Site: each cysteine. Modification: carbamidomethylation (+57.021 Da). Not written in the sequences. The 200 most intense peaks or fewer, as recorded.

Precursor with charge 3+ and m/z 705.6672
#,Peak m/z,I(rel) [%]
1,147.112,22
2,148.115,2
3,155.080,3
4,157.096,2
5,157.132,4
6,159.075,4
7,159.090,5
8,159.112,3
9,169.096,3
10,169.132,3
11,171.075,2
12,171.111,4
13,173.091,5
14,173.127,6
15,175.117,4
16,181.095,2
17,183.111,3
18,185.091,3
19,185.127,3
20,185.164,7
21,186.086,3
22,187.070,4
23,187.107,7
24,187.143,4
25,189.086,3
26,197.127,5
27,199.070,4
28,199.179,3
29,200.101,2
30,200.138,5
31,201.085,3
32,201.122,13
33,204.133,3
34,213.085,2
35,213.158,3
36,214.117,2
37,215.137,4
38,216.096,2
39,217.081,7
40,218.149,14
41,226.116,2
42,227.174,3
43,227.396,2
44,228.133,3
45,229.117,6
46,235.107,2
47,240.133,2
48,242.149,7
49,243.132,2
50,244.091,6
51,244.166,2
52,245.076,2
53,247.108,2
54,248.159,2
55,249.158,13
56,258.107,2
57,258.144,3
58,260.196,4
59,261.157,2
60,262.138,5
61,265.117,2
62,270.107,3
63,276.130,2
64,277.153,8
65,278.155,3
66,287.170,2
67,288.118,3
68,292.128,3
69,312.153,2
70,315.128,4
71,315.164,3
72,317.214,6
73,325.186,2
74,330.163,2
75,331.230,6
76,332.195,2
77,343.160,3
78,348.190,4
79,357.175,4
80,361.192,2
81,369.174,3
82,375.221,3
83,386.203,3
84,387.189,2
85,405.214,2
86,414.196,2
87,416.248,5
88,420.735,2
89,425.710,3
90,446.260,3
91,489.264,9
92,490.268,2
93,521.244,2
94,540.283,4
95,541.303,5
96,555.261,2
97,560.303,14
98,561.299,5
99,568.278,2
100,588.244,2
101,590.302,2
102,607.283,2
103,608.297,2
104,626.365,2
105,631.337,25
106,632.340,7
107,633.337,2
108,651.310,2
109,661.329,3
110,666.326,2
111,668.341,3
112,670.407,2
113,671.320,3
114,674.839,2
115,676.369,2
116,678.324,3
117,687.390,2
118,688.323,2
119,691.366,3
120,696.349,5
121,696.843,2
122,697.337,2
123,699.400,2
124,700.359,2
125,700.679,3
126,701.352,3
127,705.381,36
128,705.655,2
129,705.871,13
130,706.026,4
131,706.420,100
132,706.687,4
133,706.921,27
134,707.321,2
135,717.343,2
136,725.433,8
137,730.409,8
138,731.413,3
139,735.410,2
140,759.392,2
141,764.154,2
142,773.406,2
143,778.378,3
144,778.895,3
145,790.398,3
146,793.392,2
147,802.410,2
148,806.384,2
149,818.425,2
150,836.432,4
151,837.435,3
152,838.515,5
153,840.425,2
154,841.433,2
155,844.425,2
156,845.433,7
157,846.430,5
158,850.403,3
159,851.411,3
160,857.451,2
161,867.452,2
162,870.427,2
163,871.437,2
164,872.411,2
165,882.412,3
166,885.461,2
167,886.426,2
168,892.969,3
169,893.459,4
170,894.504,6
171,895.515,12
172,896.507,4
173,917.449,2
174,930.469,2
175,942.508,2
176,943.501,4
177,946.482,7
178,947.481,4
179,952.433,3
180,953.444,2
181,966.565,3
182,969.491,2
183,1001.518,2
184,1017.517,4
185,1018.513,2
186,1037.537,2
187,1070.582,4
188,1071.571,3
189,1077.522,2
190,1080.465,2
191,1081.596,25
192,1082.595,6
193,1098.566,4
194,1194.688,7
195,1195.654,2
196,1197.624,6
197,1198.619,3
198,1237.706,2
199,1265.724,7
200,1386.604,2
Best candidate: LYAGYGAGESEATN[+0.9840]VAAGDVAK
Estimated probability: 0.99
Modifications: deamidation on N14 | Formula: C91H139N23O35 | Calculated monoisotopic mass: 2113.9804 Da | Backbone bonds with an ion: 14 of 21 | Precursor neutral mass: 2113.980 Da
Peak annotations:
y1 147.11
y1+i 148.12
y3(2+) 159.11
internal GAG 186.09
internal AAG 200.10
y2-18 200.14
y2-17 201.12
y2 218.15
internal VAA 242.15
internal AGD 244.09
a2 249.16
internal AGE 258.11
internal SEA-18 270.11
b2 277.15
b2+i 278.16
internal SEA 288.12
internal YAG 292.13
internal GAGE 315.13
y3 317.21
internal AGDV 343.16
b3 348.19
internal N[+0.9840]VAA 357.18
internal ATN[+0.9840]V 387.19
b4 405.21
y5 489.26
y5+i 490.27
a5 540.28
y6 560.30
b5 568.28
b6-18 607.28
y13-18(2+) 608.30
y7 631.34
y7+i 632.34
b7-18 678.32
y8 730.41
y8+i 731.41
y9 845.43
y9+i 846.43
y10 946.48
y10+i 947.48
y11 1017.52
y11+i 1018.51
b11-18 1080.47

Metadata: Peptides were produced with trypsin as the protease. For these measurements the instrument was Q Exactive Plus and fragmentation was done by HCD.